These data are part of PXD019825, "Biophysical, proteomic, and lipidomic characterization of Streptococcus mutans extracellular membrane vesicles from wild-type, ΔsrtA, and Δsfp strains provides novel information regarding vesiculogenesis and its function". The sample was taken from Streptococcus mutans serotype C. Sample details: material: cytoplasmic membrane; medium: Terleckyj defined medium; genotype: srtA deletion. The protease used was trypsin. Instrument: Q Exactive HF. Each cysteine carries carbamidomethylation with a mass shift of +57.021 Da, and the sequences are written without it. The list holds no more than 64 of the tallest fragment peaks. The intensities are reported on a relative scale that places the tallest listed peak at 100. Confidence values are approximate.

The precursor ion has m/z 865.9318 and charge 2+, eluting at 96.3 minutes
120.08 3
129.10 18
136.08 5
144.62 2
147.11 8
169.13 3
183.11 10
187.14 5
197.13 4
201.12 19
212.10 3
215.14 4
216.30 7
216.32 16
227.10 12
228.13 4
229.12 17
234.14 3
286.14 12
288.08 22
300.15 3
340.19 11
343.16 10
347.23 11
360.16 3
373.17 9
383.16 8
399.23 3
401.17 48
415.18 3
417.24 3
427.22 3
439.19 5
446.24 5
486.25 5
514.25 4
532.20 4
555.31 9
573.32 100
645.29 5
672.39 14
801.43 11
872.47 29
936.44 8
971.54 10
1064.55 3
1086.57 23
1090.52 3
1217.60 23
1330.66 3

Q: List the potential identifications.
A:
- IDGDIMDVAEVPELSK (confidence 99%)

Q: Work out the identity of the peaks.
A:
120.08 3 ?
129.10 18 y1-H2O+
136.08 5 ?
144.62 2 ?
147.11 8 y1+
169.13 3 int(VP-CO)
183.11 10 ?
187.14 5 ?
197.13 4 int(VP)
201.12 19 a2+
212.10 3 ?
215.14 4 ?
216.30 7 ?
216.32 16 ?
227.10 12 int(PE)
228.13 4 ?
229.12 17 b2+
234.14 3 y2+
286.14 12 b3+
288.08 22 int(DGD)
300.15 3 int(VAE)
340.19 11 int(PEL)
343.16 10 ?
347.23 11 y3+
360.16 3 int(DIM)
373.17 9 a4+
383.16 8 b4-H2O+
399.23 3 int(VAEV)
401.17 48 b4+
415.18 3 int(DVAE)
417.24 3 ?
427.22 3 int(PELS)
439.19 5 ?
446.24 5 ?
486.25 5 a5+
514.25 4 b5+
532.20 4 ?
555.31 9 y5-H2O+
573.32 100 y5+
645.29 5 b6+
672.39 14 y6+
801.43 11 y7+
872.47 29 y8+
936.44 8 ?
971.54 10 y9+
1064.55 3 ?
1086.57 23 y10+
1090.52 3 ?
1217.60 23 y11+
1330.66 3 ?

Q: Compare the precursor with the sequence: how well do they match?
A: With a calculated m/z of 865.9295, the error comes to +2.7 ppm.

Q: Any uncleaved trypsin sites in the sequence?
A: No, none.